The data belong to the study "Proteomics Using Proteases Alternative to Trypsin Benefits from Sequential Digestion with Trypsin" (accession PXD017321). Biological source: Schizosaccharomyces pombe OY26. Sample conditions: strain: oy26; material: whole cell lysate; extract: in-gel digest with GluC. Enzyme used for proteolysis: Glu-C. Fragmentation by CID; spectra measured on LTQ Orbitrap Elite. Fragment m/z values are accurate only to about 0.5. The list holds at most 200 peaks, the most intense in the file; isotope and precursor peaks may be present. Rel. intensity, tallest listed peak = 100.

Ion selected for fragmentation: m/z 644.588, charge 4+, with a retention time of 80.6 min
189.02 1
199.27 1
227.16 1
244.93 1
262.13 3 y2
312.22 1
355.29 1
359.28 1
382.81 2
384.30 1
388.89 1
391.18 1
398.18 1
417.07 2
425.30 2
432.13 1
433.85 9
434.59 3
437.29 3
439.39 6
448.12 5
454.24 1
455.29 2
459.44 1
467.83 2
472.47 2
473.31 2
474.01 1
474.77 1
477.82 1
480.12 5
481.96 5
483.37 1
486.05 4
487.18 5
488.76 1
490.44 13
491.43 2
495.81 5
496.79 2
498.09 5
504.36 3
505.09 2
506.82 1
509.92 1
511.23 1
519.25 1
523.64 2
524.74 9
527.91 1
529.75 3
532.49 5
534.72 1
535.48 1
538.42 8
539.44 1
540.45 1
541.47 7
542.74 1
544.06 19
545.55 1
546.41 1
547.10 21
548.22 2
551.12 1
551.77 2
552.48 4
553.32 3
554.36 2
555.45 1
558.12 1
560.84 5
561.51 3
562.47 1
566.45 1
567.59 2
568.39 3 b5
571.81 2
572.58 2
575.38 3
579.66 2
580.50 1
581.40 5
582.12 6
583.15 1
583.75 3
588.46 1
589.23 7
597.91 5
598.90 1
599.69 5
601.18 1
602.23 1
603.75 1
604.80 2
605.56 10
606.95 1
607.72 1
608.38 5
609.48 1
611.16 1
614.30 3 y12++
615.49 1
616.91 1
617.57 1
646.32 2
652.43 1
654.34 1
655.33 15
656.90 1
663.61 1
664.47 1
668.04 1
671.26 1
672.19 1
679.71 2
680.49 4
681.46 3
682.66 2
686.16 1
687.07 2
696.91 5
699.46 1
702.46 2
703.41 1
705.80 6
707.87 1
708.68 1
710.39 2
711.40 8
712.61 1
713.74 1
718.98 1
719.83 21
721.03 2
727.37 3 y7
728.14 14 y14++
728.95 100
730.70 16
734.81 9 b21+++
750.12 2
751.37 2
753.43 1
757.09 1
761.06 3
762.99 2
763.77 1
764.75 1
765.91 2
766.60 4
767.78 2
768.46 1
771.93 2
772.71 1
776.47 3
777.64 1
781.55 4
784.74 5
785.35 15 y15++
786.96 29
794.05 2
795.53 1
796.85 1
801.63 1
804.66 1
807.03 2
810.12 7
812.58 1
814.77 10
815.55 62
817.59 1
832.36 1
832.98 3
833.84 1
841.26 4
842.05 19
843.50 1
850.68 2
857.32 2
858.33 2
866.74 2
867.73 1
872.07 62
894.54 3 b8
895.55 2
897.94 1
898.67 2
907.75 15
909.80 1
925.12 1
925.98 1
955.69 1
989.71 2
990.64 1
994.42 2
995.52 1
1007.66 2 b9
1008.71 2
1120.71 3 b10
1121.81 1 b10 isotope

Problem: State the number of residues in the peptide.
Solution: Number of residues: 24.

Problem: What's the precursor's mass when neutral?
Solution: A neutral mass of 2574.323 Da follows from (m/z − 1.00728) × 4.

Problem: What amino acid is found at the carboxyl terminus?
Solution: The residue is glutamate (E).

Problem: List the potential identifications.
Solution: (pyro)-QSLKKNVLLLPMGRGDDGAHSINE (secure, 99%)

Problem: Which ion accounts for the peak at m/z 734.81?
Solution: Ion b21+++ is the peak at m/z 734.81: the first 21 residues (QSLKKNVLLLPMGRGDDGAHS), charge 3+.